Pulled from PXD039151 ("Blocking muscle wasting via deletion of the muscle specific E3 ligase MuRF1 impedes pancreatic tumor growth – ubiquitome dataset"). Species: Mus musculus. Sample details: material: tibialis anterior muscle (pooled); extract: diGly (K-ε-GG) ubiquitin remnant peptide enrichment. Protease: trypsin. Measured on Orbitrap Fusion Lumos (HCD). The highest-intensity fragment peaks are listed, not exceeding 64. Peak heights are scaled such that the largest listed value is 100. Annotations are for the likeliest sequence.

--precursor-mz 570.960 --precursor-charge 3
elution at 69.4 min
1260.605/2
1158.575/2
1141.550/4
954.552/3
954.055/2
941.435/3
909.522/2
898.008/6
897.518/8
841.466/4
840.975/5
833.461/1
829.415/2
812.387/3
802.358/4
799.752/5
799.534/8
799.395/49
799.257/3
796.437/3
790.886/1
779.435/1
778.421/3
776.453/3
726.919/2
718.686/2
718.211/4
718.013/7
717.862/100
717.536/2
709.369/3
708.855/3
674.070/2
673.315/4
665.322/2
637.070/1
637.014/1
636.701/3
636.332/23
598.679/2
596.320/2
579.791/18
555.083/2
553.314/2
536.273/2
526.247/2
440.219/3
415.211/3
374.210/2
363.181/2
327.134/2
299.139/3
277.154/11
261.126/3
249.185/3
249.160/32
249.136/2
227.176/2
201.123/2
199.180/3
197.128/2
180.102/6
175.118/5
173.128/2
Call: no confident match
Observed mass: 1709.858 Da